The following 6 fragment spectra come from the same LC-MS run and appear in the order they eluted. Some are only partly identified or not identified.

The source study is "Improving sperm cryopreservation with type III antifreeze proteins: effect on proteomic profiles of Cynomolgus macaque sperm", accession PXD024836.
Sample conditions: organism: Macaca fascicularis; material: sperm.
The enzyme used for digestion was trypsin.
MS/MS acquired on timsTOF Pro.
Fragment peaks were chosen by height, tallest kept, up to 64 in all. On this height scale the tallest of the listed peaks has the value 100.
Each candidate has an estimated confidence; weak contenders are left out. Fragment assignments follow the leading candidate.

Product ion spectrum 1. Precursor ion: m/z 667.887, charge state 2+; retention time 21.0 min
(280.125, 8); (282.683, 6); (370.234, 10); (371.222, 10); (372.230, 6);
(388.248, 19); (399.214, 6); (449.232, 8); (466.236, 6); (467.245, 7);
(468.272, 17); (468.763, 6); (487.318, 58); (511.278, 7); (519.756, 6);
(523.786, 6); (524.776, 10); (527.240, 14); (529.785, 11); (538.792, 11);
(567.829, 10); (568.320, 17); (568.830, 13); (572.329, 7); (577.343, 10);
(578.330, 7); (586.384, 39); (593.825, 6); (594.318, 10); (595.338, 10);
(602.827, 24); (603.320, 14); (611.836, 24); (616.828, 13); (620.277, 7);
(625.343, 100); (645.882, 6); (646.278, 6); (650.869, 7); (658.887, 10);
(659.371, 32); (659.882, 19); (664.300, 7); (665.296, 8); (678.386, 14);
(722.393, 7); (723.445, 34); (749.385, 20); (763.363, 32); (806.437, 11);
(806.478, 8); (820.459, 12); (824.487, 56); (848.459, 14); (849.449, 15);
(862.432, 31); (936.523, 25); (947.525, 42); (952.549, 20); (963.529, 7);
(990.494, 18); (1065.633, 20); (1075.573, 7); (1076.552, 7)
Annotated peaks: 487.32 y4, 824.49 y7, 947.53 b9, 586.38 y5, 723.45 y6, 659.37 p-NH3(2+), 602.83 y11-NH3(2+), 952.55 y8, 749.39 b7, 1065.63 y9, 388.25 y3, 468.27 y8-NH3(2+), 848.46 b8, 820.46 a8, 529.79 b10-NH3(2+), 371.22 y3-NH3, 658.89 p-H2O(2+), 594.32 b6-H2O, 567.83 y10(2+), 806.48 y7-H2O, 1075.57 b10, 511.28 b5, 466.24 internal QTHV
Candidates: {"LSS[Dehydrated]LQTHVVQLK": "highly likely, 85%", "LS[Dehydrated]SLQTHVVQLK": "less likely, 5%"}
Modified residues: dehydration on S3 | Molecular formula: C60H103N17O17

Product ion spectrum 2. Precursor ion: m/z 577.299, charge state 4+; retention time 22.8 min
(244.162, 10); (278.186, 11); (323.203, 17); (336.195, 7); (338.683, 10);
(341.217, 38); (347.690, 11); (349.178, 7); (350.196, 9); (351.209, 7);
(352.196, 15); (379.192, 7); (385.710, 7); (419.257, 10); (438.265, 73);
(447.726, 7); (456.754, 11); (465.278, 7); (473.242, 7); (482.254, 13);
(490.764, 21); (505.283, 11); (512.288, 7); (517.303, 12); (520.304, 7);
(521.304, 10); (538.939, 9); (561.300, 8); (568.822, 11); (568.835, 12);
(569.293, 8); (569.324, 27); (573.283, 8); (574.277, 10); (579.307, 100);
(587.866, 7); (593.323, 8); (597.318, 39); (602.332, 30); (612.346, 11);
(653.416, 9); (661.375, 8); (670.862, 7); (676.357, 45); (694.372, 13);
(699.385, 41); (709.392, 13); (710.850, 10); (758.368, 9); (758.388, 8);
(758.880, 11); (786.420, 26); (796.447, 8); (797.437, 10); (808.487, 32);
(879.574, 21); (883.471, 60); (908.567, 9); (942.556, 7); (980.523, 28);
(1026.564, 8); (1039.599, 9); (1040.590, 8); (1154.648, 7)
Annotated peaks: 579.31 b5-H2O, 438.27 y4, 676.36 b6-H2O, 597.32 b5, 341.22 y3, 569.32 a5, 323.20 y3-H2O, 482.25 b4-H2O, 694.37 b6, 709.39 y14-H3PO4(2+), 568.84 y11-H3PO4(2+), 347.69 b6(2+), 612.35 y12-H3PO4(2+), 521.30 y5-H3PO4, 338.68 b6-H2O(2+), 244.16 y2, 1039.60 y10-H3PO4, 758.39 y14(2+), 569.29 y10(2+), 942.56 y9-H3PO4, 351.21 internal PPR, 379.19 internal PPPS, 520.30 y10-H3PO4(2+)
Candidates: {"EEIKPPPPPSPPPRPAT[Phospho]PPPK": "highly likely, 90%"}
Modified residues: phosphorylation on T17 | Molecular formula: C104H165N26O31P | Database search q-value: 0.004

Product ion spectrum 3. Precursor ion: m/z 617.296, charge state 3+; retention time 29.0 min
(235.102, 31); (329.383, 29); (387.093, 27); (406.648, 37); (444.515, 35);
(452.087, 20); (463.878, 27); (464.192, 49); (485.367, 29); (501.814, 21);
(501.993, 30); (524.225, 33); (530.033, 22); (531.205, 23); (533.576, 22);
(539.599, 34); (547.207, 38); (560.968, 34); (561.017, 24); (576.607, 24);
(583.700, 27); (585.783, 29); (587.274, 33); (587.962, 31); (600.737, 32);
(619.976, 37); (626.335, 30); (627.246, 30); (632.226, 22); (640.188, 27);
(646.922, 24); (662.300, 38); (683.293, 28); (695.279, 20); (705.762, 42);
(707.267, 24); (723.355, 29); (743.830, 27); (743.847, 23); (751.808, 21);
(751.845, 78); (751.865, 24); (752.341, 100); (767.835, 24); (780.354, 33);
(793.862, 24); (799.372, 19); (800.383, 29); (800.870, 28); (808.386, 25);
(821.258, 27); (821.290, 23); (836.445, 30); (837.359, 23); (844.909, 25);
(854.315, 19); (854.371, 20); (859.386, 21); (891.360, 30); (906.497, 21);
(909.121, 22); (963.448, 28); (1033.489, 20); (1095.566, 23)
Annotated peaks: nothing assigned
Candidates: no reliable match

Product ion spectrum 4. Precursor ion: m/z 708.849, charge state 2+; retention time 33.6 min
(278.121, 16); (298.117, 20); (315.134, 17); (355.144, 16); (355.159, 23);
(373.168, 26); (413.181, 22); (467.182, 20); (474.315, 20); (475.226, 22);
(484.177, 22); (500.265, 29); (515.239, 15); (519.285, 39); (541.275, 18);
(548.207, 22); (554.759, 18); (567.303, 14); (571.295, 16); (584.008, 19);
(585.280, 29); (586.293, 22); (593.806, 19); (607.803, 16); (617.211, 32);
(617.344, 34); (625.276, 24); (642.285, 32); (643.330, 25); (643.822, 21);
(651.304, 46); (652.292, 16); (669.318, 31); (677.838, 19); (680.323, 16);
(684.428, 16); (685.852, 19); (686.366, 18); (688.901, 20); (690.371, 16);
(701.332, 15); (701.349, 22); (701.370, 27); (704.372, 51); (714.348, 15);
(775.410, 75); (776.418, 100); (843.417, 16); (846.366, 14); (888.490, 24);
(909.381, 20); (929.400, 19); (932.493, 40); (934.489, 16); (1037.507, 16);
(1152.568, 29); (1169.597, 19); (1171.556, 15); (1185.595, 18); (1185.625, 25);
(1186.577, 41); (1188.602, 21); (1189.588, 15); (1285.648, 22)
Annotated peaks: 775.41 y7, 704.37 y6, 1186.58 y11, 617.34 y5, 642.29 b6, 500.27 y4-H2O, 585.28 y11-NH3(2+), 643.33 y12(2+), 888.49 y8, 1285.65 y12, 593.81 y11(2+), 686.37 y6-H2O
Candidates: {"MVNSN[Ammonia-loss]LASVEELK": "less likely, 35%", "MVN[Ammonia-loss]SNLASVEELK": "less likely, 35%", "something unlisted": "less likely, 30%"}

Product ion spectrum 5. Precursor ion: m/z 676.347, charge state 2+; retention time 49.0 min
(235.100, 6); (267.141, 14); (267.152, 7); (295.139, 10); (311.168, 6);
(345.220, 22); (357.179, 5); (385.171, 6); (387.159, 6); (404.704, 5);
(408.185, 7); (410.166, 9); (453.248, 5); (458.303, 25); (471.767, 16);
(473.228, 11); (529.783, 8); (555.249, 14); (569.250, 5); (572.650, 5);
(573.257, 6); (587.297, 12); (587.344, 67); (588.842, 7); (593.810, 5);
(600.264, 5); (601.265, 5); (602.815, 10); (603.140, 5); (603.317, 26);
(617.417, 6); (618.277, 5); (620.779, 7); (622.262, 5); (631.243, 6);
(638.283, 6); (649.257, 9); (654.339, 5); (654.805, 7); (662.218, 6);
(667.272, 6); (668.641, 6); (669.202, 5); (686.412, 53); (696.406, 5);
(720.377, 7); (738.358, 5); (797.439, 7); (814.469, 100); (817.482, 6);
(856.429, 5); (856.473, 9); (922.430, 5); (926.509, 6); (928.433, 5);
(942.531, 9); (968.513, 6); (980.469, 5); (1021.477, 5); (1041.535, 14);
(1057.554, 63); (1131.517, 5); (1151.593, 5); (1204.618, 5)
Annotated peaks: 814.47 y7, 587.34 y5, 1057.55 y9, 686.41 y6, 458.30 y4, 345.22 y3, 471.77 y8(2+), 602.82 y10(2+), 295.14 b2, 942.53 y8, 649.26 b5-NH3, 410.17 b3, 797.44 y7-NH3, 1204.62 y10, 593.81 y10-H2O(2+)
Candidates: {"FFN[Deamidated]QQVEILGR": "almost certain, 99%"}
Modified residues: deamidation on N3 | Molecular formula: C62H94N16O18 | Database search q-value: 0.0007

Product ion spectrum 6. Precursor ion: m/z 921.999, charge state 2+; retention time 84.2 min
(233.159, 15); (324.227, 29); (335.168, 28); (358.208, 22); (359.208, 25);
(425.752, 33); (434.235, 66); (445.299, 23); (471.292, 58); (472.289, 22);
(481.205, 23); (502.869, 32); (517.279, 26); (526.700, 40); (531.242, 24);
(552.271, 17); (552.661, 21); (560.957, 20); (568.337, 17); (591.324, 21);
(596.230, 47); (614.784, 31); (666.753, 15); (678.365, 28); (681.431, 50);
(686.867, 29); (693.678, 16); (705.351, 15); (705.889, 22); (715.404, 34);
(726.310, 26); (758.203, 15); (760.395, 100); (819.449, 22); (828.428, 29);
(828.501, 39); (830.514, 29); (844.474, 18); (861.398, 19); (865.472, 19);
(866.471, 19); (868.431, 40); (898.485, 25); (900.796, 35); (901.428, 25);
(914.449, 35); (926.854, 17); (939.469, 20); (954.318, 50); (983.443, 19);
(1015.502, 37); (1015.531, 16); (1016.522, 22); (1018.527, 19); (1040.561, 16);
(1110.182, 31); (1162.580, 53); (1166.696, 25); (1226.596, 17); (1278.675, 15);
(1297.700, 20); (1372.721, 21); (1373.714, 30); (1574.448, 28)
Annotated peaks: 760.40 y14(2+), 434.24 y4, 471.29 b4, 1162.58 y11, 681.43 b6, 828.50 b7, 1373.71 y13 isotope, 686.87 y13(2+), 324.23 b3, 678.37 y13-NH3(2+), 335.17 y3, 901.43 y9-NH3, 358.21 internal PIF, 1372.72 y13, 865.47 y16(2+), 568.34 b5, 1015.53 y10, 705.35 y7
Candidates: {"IPIFPLFPNVDGVVMGK": "more likely than not, 75%", "something unlisted": "less likely, 25%"}